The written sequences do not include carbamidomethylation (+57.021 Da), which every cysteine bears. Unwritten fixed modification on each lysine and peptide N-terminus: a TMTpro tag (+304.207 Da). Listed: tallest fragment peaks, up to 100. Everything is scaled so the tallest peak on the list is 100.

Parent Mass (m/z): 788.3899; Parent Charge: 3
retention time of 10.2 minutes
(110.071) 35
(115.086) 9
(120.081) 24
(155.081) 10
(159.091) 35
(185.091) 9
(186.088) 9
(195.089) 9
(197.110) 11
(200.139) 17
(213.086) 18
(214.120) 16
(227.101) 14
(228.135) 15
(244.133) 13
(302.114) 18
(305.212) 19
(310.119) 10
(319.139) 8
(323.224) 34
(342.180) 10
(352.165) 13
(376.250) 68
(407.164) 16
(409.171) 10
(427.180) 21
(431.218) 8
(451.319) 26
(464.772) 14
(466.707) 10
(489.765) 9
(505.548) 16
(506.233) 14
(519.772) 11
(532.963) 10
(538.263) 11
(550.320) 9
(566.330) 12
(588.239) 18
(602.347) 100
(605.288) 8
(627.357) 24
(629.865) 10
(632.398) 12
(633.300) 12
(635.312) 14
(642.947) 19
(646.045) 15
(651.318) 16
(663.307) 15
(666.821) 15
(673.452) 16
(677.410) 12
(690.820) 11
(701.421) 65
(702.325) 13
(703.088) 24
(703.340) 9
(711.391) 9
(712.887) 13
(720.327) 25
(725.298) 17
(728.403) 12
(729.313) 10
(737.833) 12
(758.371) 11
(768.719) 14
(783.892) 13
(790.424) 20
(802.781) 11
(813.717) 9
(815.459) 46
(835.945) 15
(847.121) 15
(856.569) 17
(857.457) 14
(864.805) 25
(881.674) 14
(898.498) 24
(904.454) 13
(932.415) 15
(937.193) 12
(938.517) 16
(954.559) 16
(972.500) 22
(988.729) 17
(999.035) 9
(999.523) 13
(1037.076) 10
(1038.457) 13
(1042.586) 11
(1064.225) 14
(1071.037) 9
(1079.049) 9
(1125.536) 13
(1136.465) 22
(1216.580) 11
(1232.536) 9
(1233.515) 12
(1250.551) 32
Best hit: APEVNLNAPDVDVHGPDWN
Confidence: near certain
Formula: C98[13C]7H156N26[15N]2O34
Theoretical neutral mass: 2362.1514 Da
Protein match: Neuroblast differentiation-associated protein AHNAK (AHNAK, Q09666)
Organism: Homo sapiens
Cleavage: one end was not made by the enzyme
Explained peaks:
110.071 immonium H
159.091 immonium W
302.114 y2-NH3
305.212 whole tag
319.139 y2
376.250 b1
407.164 HGPD internal
427.180 PDVD internal
588.239 y5
602.347 b3
663.307 y18^3+
701.421 b4
725.298 y6
815.459 b5
1038.457 y9
1042.586 b7
1136.465 y10-NH3
1232.536 y11-H2O
1233.515 y11-NH3
1250.551 y11

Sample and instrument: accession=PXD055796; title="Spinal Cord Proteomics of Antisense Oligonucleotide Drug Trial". Source species: Homo sapiens. Sample conditions: run type: fraction series; material: spinal cord tissue; extract: high-pH reversed-phase peptide fraction; fraction: 54. Digestion enzyme: trypsin. The instrument was Orbitrap Astral, and the fragmentation method was HCD.